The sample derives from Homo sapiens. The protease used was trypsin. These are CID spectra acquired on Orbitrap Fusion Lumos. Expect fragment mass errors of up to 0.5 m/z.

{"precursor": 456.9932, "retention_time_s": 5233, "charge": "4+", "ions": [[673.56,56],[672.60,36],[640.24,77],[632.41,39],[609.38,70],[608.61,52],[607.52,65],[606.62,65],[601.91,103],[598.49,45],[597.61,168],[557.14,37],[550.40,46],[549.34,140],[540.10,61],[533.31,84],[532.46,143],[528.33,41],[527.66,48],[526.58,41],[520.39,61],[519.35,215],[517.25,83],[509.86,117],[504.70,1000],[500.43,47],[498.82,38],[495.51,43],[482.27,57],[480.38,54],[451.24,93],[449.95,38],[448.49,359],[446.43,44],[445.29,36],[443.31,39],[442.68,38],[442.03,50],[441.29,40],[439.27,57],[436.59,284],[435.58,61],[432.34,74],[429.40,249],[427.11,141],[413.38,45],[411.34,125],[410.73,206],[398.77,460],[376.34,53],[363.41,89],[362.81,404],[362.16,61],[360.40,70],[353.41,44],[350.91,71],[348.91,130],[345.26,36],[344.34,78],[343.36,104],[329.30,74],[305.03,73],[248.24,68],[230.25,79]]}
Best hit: (tmt)-LHEFNAHDLSSVAR (0.98)
Molecular formula: C77[13C]4H126N23[15N]O24
Error: -2.4 ppm
Matched intensity: 18%
Bond coverage: 6 of 13
From protein: Probable ATP-dependent RNA helicase DHX40 (DHX40, Q8IX18)
Neutral mass: 1823.944 Da
Residues whose order the peaks leave open: F4-D8, S11-R14
Ion assignments:
398.77 → b8(3+)
519.35 → y5
597.61 → b8(2+)
343.36 → b1
432.34 → y4
609.38 → b3
520.39 → y5 iso1
480.38 → b2
632.41 → y6